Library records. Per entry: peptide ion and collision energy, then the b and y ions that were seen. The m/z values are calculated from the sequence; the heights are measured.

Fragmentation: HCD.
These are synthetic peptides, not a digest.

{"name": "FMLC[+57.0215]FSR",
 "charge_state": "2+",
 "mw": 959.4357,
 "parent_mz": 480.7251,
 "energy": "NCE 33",
 "msms": [[175.119, 12, "y1"], [262.151, 5, "y2"], [279.116, 15, "b2"], [285.129, 1, "y4++"], [341.671, 2, "y5++"], [392.200, 8, "b3"], [409.219, 18, "y3"], [552.231, 6, "b4"], [569.250, 52, "y4"], [682.334, 100, "y5"], [813.375, 27, "y6"]]}

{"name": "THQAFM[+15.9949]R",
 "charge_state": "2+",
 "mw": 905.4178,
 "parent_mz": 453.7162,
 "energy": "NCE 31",
 "msms": [[175.119, 10, "y1"], [239.114, 100, "b2"], [293.143, 1, "b5++"], [322.154, 2, "y2"], [367.172, 16, "b3"], [403.192, 32, "y6++"], [438.210, 5, "b4"], [469.223, 2, "y3"], [540.260, 19, "y4"], [585.278, 3, "b5"], [668.318, 47, "y5"], [732.313, 1, "b6"], [805.377, 1, "y6"]]}

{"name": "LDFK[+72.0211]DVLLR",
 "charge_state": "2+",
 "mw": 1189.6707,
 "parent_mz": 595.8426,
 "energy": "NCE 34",
 "msms": [[175.119, 36, "y1"], [229.118, 38, "b2"], [288.203, 19, "y2"], [376.187, 3, "b3"], [401.287, 20, "y3"], [408.253, 5, "y6++"], [481.787, 14, "y7++"], [500.355, 35, "y4"], [576.303, 2, "b4"], [615.382, 100, "y5"], [691.330, 2, "b5"], [815.499, 66, "y6"], [962.567, 60, "y7"], [1077.594, 52, "y8"]]}

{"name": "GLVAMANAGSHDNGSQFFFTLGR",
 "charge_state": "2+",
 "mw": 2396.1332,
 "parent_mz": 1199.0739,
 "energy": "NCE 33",
 "msms": [[171.113, 40, "b2"], [175.119, 85, "y1"], [232.140, 44, "y2"], [270.181, 100, "b3"], [341.218, 66, "b4"], [446.272, 57, "y4"], [740.409, 57, "y6"], [887.477, 64, "y7"], [963.448, 65, "y18++"], [1273.632, 55, "y11"], [1388.659, 60, "y12"], [1669.772, 91, "y15"], [1740.809, 44, "y16"]]}

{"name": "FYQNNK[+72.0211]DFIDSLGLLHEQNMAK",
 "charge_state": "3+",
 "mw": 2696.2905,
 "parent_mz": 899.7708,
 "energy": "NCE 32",
 "msms": [[147.113, 85, "y1"], [218.150, 27, "y2"], [311.139, 59, "b2"], [349.190, 18, "y3"], [429.200, 31, "y7++"], [439.198, 44, "b3"], [463.233, 31, "y4"], [485.742, 10, "y8++"], [591.292, 64, "y5"], [627.337, 19, "y11++"], [667.283, 17, "b5"], [720.334, 30, "y6"], [728.367, 70, "y13++"], [784.909, 31, "y14++"], [857.393, 100, "y7"], [867.400, 25, "b6"], [915.956, 45, "y16++"], [970.477, 35, "y8"], [982.427, 33, "b7"], [1016.014, 31, "y17++"], [1073.036, 31, "y18++"], [1083.562, 3, "y9"], [1129.495, 9, "b8"], [1130.057, 93, "y19++"], [1140.583, 78, "y10"], [1253.667, 46, "y11"], [1340.699, 41, "y12"], [1455.726, 20, "y13"], [1715.879, 17, "y15"]]}

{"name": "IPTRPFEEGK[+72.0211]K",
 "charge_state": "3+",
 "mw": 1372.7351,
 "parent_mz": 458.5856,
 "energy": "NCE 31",
 "msms": [[147.113, 12, "y1"], [211.144, 2, "b2"], [234.650, 1, "b4++"], [267.150, 1, "y4++"], [347.229, 3, "y2"], [404.250, 5, "y3"], [405.206, 1, "y6++"], [421.232, 42, "b7++"], [453.732, 1, "y7++"], [468.293, 1, "b4"], [531.783, 2, "y8++"], [533.293, 5, "y4"], [582.306, 27, "y9++"], [614.322, 1, "b10++"], [630.833, 100, "y10++"], [662.336, 1, "y5"], [809.404, 1, "y6"], [906.457, 4, "y7"], [970.499, 1, "b8"]]}

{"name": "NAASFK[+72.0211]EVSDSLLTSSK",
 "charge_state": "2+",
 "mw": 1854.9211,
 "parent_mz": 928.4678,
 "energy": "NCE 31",
 "msms": [[147.113, 21, "y1"], [186.087, 100, "b2"], [234.145, 20, "y2"], [257.124, 72, "b3"], [321.177, 37, "y3"], [344.156, 34, "b4"], [422.225, 51, "y4"], [469.245, 1, "y9++"], [491.225, 4, "b5"], [535.309, 32, "y5"], [561.259, 4, "b10++"], [648.393, 5, "y6"], [683.359, 18, "y12++"], [735.425, 22, "y7"], [820.384, 6, "b7"], [850.452, 29, "y8"], [919.452, 2, "b8"], [937.484, 60, "y9"], [1036.552, 33, "y10"], [1121.511, 2, "b10"], [1165.595, 57, "y11"], [1365.711, 27, "y12"], [1512.779, 14, "y13"], [1599.811, 7, "y14"], [1670.848, 1, "y15"]]}

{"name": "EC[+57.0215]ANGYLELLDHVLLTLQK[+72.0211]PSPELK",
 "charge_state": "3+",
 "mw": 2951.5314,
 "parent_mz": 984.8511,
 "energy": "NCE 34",
 "msms": [[147.113, 8, "y1"], [260.197, 19, "y2"], [389.239, 1, "y3"], [486.292, 53, "y4"], [532.182, 2, "b5"], [573.324, 9, "y5"], [670.377, 100, "y6"], [837.993, 4, "y14++"], [870.493, 30, "y7"], [998.552, 13, "y8"], [1008.591, 2, "y17++"], [1073.112, 3, "y18++"], [1111.636, 16, "y9"], [1129.654, 8, "y19++"], [1211.186, 1, "y20++"], [1212.683, 25, "y10"], [1239.696, 3, "y21++"], [1296.718, 3, "y22++"], [1325.767, 19, "y11"], [1332.236, 3, "y23++"], [1438.852, 22, "y12"], [1537.920, 7, "y13"], [1674.979, 3, "y14"], [1790.006, 3, "y15"], [1903.090, 2, "y16"]]}

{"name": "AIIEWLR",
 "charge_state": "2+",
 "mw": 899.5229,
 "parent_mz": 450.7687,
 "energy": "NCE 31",
 "msms": [[175.119, 29, "y1"], [185.128, 45, "b2"], [288.203, 8, "y2"], [298.213, 5, "b3"], [358.708, 4, "y5++"], [427.255, 2, "b4"], [474.282, 44, "y3"], [603.325, 91, "y4"], [716.409, 100, "y5"], [829.493, 4, "y6"]]}